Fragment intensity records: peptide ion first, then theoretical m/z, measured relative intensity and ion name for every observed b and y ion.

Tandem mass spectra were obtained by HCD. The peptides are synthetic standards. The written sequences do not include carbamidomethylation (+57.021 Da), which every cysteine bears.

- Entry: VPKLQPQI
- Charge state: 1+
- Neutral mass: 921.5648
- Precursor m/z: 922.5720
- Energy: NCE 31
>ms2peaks
• 823.504(13) y7
• 791.477(6) b7
• 726.451(6) y6
• 663.419(5) b6
• 566.366(100) b5
• 485.272(6) y4
• 438.307(30) b4
• 357.213(30) y3
• 325.223(14) b3
• 260.160(7) y2
• 197.128(7) b2

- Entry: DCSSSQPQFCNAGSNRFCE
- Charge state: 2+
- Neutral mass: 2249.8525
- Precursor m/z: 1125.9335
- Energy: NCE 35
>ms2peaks
• 1586.647(43) y13
• 1361.536(54) y11
• 1214.468(62) y10
• 1054.437(43) y9
• 1037.399(18) b9
• 940.394(50) y8
• 869.357(100) y7
• 812.336(26) y6
• 793.827(33) y13^2+
• 725.304(24) y5
• 665.220(10) b6
• 611.261(21) y4
• 537.161(10) b5
• 450.129(10) b4
• 363.097(45) b3
• 308.091(23) y2
• 276.065(100) b2

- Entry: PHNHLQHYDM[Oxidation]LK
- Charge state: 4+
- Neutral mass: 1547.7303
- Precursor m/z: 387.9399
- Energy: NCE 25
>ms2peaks
• 822.381(12) y6
• 727.363(16) b6
• 685.323(21) y5
• 657.817(10) y10^2+
• 645.278(9) b10^2+
• 571.760(14) b9^2+
• 532.266(25) y8^2+
• 522.259(32) y4
• 486.221(15) b4
• 484.566(100) y11^3+
• 468.216(8) b11^3+
• 438.880(16) y10^3+
• 432.715(14) b7^2+
• 430.521(16) b10^3+
• 411.694(16) y6^2+
• 407.232(11) y3
• 381.509(36) b9^3+
• 364.185(13) b6^2+
• 343.167(24) b8^3+
• 343.165(24) y5^2+
• 288.812(13) b7^3+
• 260.197(8) y2
• 243.614(9) b4^2+
• 235.119(19) b2
• 147.113(21) y1

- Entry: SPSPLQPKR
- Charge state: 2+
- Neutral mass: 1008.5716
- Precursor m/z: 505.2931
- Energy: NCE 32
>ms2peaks
• 922.547(2) y8
• 835.467(2) b8
• 825.494(58) y7
• 738.462(100) y6
• 641.409(16) y5
• 610.320(3) b6
• 528.325(28) y4
• 482.261(2) b5
• 461.777(26) y8^2+
• 418.237(3) b8^2+
• 413.251(40) y7^2+
• 400.267(42) y3
• 369.735(76) y6^2+
• 369.177(2) b4
• 321.208(4) y5^2+
• 303.214(1) y2
• 272.124(23) b3
• 264.666(1) y4^2+
• 185.092(60) b2
• 175.119(19) y1

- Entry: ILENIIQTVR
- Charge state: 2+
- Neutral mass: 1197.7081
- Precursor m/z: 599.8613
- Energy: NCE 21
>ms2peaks
• 1085.631(9) y9
• 1024.604(3) b9
• 972.547(99) y8
• 925.535(4) b8
• 843.505(42) y7
• 824.488(6) b7
• 729.462(18) y6
• 696.429(14) b6
• 616.378(100) y5
• 583.345(41) b5
• 543.319(21) y9^2+
• 503.294(42) y4
• 486.777(24) y8^2+
• 470.261(24) b4
• 422.256(1) y7^2+
• 375.235(22) y3
• 365.235(1) y6^2+
• 356.218(20) b3
• 274.187(10) y2
• 227.175(66) b2
• 175.119(13) y1

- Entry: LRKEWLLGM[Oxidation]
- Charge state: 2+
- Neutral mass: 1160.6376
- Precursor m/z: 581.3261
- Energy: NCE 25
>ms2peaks
• 996.599(34) b8
• 939.577(92) b7
• 892.460(6) y7
• 826.493(64) b6
• 713.409(17) b5
• 635.322(9) y5
• 527.330(15) b4
• 498.803(16) b8^2+
• 470.292(44) b7^2+
• 449.243(11) y4
• 413.750(10) b6^2+
• 398.287(5) b3
• 336.159(44) y3
• 270.192(5) b2
• 223.075(100) y2
• 166.053(43) y1

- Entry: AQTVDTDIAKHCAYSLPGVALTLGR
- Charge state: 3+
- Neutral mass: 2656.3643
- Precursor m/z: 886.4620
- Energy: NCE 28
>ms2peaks
• 1774.843(2) b16
• 1614.842(6) y15
• 1477.783(7) y14
• 1317.753(7) y13
• 1246.715(7) y12
• 1229.642(26) y23^2+
• 1179.118(11) y22^2+
• 1129.583(19) y21^2+
• 1083.652(14) y11
• 1072.070(8) y20^2+
• 1021.546(5) y19^2+
• 996.620(8) y10
• 964.033(6) y18^2+
• 907.491(4) y17^2+
• 887.925(7) b16^2+
• 883.536(100) y9
• 871.972(4) y16^2+
• 844.405(4) b8
• 831.383(4) b15^2+
• 807.925(7) y15^2+
• 787.867(3) b14^2+
• 786.483(9) y8
• 731.321(4) b7
• 729.462(2) y7
• 706.335(4) b13^2+
• 670.817(2) b12^2+
• 630.393(11) y6
• 616.294(2) b6
• 559.356(4) y5
• 515.246(4) b5
• 498.814(1) y10^2+
• 446.272(4) y4
• 442.272(15) y9^2+
• 400.219(2) b4
• 345.224(2) y3
• 301.151(16) b3
• 200.103(28) b2
• 175.119(3) y1

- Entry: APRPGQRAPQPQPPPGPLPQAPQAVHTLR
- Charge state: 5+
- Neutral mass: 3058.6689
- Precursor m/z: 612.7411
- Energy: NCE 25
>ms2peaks
• 1217.675(2) y11
• 1120.622(1) y10
• 992.564(6) y9
• 922.008(11) b18^2+
• 921.526(13) y8
• 888.499(8) y17^2+
• 839.973(14) y16^2+
• 824.474(1) y7
• 818.456(6) y23^3+
• 816.940(45) b16^2+
• 791.447(20) y15^2+
• 742.920(4) y14^2+
• 739.902(2) b14^2+
• 714.410(3) y13^2+
• 713.724(1) b21^3+
• 696.415(2) y6
• 691.376(4) b13^2+
• 665.883(2) y12^2+
• 642.850(100) b12^2+
• 625.378(2) y5
• 609.341(53) y11^2+
• 607.331(2) b6
• 592.669(28) y17^3+
• 578.820(1) b11^2+
• 577.313(3) b17^3+
• 560.815(1) y10^2+
• 560.318(6) y16^3+
• 544.962(4) b16^3+
• 530.294(38) b10^2+
• 527.967(3) y15^3+
• 526.310(5) y4
• 525.955(1) b15^3+
• 496.785(6) y9^2+
• 493.604(3) b14^3+
• 476.609(3) y13^3+
• 461.267(17) y8^2+
• 461.253(17) b13^3+
• 444.258(1) y12^3+
• 428.902(9) b12^3+
• 417.738(1) b8^2+
• 406.563(18) y11^3+
• 389.251(2) y3
• 386.216(1) b11^3+
• 353.865(3) b10^3+
• 348.711(1) y6^2+
• 325.198(1) b3
• 288.203(1) y2
• 263.658(1) y4^2+
• 175.119(2) y1
• 169.097(1) b2

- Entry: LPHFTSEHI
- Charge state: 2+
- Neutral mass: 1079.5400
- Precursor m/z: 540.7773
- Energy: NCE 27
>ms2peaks
• 870.410(14) y7
• 733.352(22) y6
• 586.283(12) y5
• 484.235(58) y8^2+
• 475.230(14) b8^2+
• 435.709(100) y7^2+
• 348.203(7) b3
• 269.161(6) y2
• 211.144(8) b2
• 132.102(10) y1

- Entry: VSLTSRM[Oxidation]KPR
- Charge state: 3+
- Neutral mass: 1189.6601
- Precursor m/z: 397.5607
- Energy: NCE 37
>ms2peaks
• 547.302(16) y4
• 546.303(69) y9^2+
• 502.787(27) y8^2+
• 446.245(25) y7^2+
• 400.267(16) y3
• 395.721(7) y6^2+
• 272.172(38) y2
• 187.108(27) b2
• 175.119(100) y1

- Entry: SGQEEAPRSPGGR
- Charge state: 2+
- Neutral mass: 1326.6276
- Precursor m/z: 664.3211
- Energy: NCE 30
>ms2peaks
• 1153.523(23) b12
• 942.428(20) b9
• 855.396(18) b8
• 797.438(7) y8
• 726.401(7) y7
• 602.242(17) b6
• 592.294(7) y11^2+
• 531.205(9) b5
• 473.247(20) y5
• 463.744(71) y9^2+
• 402.162(7) b4
• 399.222(100) y8^2+
• 386.215(42) y4
• 363.704(10) y7^2+
• 273.119(17) b3
• 175.119(27) y1
• 145.061(6) b2

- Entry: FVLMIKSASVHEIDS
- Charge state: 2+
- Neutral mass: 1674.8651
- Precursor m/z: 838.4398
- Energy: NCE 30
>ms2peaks
• 1429.736(8) y13
• 1316.651(18) y12
• 1213.676(6) b11
• 1185.611(22) y11
• 1076.617(16) b10
• 1072.527(34) y10
• 977.549(6) b9
• 944.432(23) y9
• 890.517(2) b8
• 857.400(8) y8
• 819.480(4) b7
• 785.919(35) b14^2+
• 764.906(4) y14^2+
• 732.448(3) b6
• 728.405(18) b13^2+
• 715.371(21) y13^2+
• 699.331(5) y6
• 671.863(100) b12^2+
• 658.829(7) y12^2+
• 607.342(51) b11^2+
• 604.353(11) b5
• 600.262(34) y5
• 536.767(2) y10^2+
• 491.269(35) b4
• 463.203(14) y4
• 360.228(76) b3
• 247.144(73) b2
• 221.077(6) y2
• 106.050(1) y1

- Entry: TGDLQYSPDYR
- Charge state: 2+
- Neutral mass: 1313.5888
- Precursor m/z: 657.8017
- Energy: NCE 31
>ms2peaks
• 1156.527(4) y9
• 1041.500(12) y8
• 928.416(40) y7
• 800.357(83) y6
• 765.341(2) b7
• 678.309(4) b6
• 637.294(54) y5
• 550.262(33) y4
• 521.254(26) y8^2+
• 515.246(11) b5
• 464.712(2) y7^2+
• 453.209(4) y3
• 387.187(17) b4
• 338.182(72) y2
• 274.103(100) b3
• 175.119(16) y1
• 159.076(19) b2